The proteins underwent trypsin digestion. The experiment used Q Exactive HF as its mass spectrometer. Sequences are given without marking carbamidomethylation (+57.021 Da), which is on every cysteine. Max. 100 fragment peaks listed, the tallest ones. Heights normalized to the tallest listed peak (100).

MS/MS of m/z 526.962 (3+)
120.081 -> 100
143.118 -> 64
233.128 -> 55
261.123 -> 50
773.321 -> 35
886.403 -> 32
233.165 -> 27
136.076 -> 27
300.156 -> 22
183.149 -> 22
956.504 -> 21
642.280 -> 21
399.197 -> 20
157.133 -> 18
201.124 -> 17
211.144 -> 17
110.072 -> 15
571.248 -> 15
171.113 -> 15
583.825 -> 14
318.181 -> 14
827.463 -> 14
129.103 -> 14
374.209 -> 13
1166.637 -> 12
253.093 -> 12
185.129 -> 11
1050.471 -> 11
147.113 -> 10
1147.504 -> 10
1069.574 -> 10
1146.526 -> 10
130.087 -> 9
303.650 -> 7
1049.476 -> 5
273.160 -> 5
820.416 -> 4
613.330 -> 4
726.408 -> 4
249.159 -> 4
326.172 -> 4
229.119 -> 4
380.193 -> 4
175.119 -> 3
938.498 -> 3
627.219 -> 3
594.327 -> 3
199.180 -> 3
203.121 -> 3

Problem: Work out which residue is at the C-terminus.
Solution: Lysine (K).

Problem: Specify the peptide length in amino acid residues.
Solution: 14 residues.

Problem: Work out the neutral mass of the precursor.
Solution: (m/z − 1.00728) × 3 = 1577.864 Da.

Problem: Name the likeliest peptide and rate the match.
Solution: LADIPLETLEHLSK
Assignment confidence: near certain

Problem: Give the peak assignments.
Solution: 110.072 (immonium H), 129.103 (y1-H2O), 130.087 (y1-NH3), 147.113 (y1), 157.133 (a2), 185.129 (b2), 300.156 (b3), 326.172 (int(DIP)), 380.193 (int(LEH)), 583.825 (y10^2), 613.330 (y5), 726.408 (y6), 827.463 (y7), 938.498 (y8-H2O), 956.504 (y8), 1166.637 (y10)
Likely interfering peptide: GLFIPYIMAGDHDK, 3+, precursor 526.26. Ions: 171.113 (b2), 318.181 (b3), 399.197 (y3), 571.248 (y5), 642.280 (y6), 773.321 (y7), 886.403 (y8), 1049.476 (y9), 1146.526 (y10)